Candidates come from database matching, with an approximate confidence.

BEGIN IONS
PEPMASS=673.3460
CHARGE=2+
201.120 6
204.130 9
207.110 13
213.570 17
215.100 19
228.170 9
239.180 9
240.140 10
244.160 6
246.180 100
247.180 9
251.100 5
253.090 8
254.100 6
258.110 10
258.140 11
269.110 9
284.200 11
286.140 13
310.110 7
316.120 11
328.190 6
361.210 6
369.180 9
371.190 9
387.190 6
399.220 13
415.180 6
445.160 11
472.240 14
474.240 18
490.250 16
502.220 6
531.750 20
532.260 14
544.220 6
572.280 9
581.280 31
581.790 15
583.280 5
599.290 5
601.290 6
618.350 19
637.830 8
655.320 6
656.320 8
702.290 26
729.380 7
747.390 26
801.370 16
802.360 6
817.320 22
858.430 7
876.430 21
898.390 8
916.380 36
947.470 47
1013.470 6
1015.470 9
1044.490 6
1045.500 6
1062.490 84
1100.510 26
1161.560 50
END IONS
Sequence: ALVDAEEKEDVK (confidence 0.99)
Modifications: none
Chemical formula: C57H96N14O23
Intensity explained: 59%
From protein: ATP synthase peripheral stalk subunit d, mitochondrial (Atp5pd, P31399)
Organism: Rattus norvegicus
Observed mass: 1344.677 Da
Cleavage: one end was not made by the enzyme
Annotation:
228.170 → y2-H2O
246.180 → y2
284.200 → b3
286.140 → internal VDA
361.210 → y3
387.190 → internal EEK
399.220 → b4
415.180 → internal VDAE
472.240 → y4-H2O
474.240 → y8++
490.250 → y4
531.750 → y9++
572.280 → y10-H2O++
581.280 → y10++
618.350 → y5
637.830 → y11++
729.380 → y6-H2O
747.390 → y6
858.430 → y7-H2O
876.430 → y7
947.470 → y8
1044.490 → y9-H2O
1045.500 → y9-H2O isotope
1062.490 → y9
1100.510 → b10
1161.560 → y10

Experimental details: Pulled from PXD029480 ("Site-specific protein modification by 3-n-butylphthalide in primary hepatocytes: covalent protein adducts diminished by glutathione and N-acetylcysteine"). Organism(s): Rattus norvegicus. The protease here was trypsin. These spectra were measured on Q Exactive HF-X.